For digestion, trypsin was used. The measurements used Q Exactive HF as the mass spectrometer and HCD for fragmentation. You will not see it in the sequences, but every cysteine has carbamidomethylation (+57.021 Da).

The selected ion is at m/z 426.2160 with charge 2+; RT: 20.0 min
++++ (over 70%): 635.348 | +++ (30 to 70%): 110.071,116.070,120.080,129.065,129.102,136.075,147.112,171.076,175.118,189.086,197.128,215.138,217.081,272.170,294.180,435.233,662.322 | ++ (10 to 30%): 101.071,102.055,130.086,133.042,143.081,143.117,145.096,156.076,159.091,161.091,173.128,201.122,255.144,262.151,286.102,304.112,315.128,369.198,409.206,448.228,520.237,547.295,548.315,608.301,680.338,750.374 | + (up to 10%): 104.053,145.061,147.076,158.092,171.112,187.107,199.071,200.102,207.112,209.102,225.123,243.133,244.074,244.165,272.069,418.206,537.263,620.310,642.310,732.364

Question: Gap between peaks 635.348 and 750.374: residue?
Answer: Spacing 115.026 -> asparagine (N) with deamidation, residue mass 115.027.

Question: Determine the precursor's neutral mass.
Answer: (m/z − 1.00728) × 2 = 850.417 Da.

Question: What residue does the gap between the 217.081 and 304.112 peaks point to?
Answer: The gap is 87.031, which matches serine (S), residue mass 87.032.

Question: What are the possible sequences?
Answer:
1. TN[+0.9840]SLYPR 0.99

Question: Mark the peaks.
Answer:
m/z 136.08: imm. Y
m/z 158.09: y1-NH3
m/z 175.12: y1
m/z 189.09: a2
m/z 199.07: b2-H2O
m/z 217.08: b2
m/z 255.14: y2-NH3
m/z 272.17: y2
m/z 286.10: b3-H2O
m/z 304.11: b3
m/z 418.21: y3-NH3
m/z 435.23: y3
m/z 548.32: y4
m/z 635.35: y5
m/z 732.36: y6-H2O
m/z 750.37: y6

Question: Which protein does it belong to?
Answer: Gamma-interferon-inducible lysosomal thiol reductase-like (LOC116299510, A0A6P8IA42, Actinia tenebrosa), residues 161 to 167.

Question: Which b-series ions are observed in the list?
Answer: b2 and b3.

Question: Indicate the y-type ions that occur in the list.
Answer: y1, y2, y3, y4, y5 and y6.

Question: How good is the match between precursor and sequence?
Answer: Error -1.2 ppm vs. calculated m/z 426.2165.